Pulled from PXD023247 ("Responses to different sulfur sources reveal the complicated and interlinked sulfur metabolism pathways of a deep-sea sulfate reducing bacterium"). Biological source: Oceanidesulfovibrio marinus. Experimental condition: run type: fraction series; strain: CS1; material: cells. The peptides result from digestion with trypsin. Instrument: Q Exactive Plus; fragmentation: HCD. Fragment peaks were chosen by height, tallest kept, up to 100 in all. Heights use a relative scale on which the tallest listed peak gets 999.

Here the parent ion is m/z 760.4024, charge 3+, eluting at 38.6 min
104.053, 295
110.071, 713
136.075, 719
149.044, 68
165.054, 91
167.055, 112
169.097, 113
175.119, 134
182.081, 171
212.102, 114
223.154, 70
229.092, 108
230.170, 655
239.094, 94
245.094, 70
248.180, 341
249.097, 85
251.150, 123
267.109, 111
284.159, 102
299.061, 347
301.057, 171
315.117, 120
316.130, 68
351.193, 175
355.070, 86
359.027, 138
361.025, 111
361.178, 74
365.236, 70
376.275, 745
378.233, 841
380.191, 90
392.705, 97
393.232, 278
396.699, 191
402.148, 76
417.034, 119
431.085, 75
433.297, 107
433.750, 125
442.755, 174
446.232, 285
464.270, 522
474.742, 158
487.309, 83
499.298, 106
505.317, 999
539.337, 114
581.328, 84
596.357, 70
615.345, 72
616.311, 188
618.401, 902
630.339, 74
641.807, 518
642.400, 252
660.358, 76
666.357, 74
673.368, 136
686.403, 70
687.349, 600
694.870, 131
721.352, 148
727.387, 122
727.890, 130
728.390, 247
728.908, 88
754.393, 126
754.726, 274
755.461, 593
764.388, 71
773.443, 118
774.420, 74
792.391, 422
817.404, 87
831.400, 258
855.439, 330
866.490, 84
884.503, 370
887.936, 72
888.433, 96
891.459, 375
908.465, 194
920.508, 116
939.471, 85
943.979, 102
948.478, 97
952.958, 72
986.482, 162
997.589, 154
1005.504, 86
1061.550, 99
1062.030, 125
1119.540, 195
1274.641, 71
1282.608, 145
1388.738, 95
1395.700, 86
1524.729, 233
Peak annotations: 110.071 = Imm-H, 136.075 = Imm-Y, 169.097 = int. AP, 223.154 = int. HL-CO, 229.092 = int. GGN, 230.170 = whole tag, 249.097 = int. EH-H2O, 251.150 = int. HL, 267.109 = int. EH, 365.236 = a1, 376.275 = y1, 378.233 = y4^2+, 380.191 = int. LEH, 393.232 = b1, 433.750 = y5-H2O^2+, 442.755 = y5^2+, 464.270 = b2, 487.309 = y2-H2O, 499.298 = y6^2+, 505.317 = y2, 618.401 = y3, 666.357 = y9^2+, 694.870 = y10^2+, 721.352 = b4, 754.393 = prec-H2O^3+, 754.726 = prec-NH3^3+, 755.461 = y4, 792.391 = b5, 831.400 = b13^2+, 866.490 = y5-H2O, 884.503 = y5, 887.936 = b14^2+, 888.433 = b14^2+ isotope, 891.459 = b6, 908.465 = y14^2+, 943.979 = y15^2+, 948.478 = b7, 997.589 = y6, 1005.504 = b8, 1119.540 = b9, 1282.608 = b10, 1388.738 = y10, 1395.700 = b11, 1524.729 = b12
Best hit: [+229.1629]-YAPC[+57.0215]AVGGNYLEHLEK[+229.1629]
Confidence: 99%
Other candidates: none in contention
Matched intensity: 59%; Bonds covered: 14 of 15; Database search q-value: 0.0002